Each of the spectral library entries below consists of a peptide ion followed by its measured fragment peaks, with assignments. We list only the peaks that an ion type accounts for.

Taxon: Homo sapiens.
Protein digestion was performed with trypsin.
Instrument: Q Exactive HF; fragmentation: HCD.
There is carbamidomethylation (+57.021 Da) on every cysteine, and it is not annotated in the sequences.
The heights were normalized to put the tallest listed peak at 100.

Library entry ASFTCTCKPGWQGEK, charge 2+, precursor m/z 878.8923
120.080	41	Imm-F
129.102	13	y1-18
130.085	6	y1-17
133.043	5	Imm-C(cam)
147.112	13	y1
159.076	6	b2
159.090	3	Imm-W
207.112	3	internal SF-28
221.127	6	internal FT-28
231.112	4	internal FT-18
235.105	4	internal SF
249.122	8	internal FT
258.143	5	y2-18
262.083	12	internal TC
276.153	3	y2
288.133	19	b3-18
289.133	10	internal CK
306.143	6	b3
318.143	3	internal SFT-18
333.175	25	y3
336.153	4	internal SFT
341.158	3	internal PGW
379.195	4	a4
389.180	10	b4-18
390.179	6	internal TCK
407.189	12	b4
422.115	4	internal CTC
443.224	4	y4-18
444.206	9	y4-17
461.231	12	y4
469.214	5	internal PGWQ
527.220	2	b9^2
549.209	3	b5-18
550.209	4	internal CTCK
567.221	3	b5
647.313	6	y5
650.257	3	b6-18
655.280	8	internal PGWQGE
675.797	11	y11^2
704.328	7	y6
726.320	18	y12^2
783.370	10	y7-18
784.359	7	y7-17
799.855	16	y13^2
801.385	100	y7
810.284	3	b7-18
843.368	9	y14^2
869.885	7	parent-18^2
870.388	10	parent-18^2+i
929.478	17	y8
956.382	4	b8
1071.485	2	y9-18
1089.503	21	y9
1173.517	3	y10-17
1190.557	30	y10
1333.561	4	y11-17
1350.585	22	y11
1424.605	3	b12
1451.623	12	y12
Match probability: 99%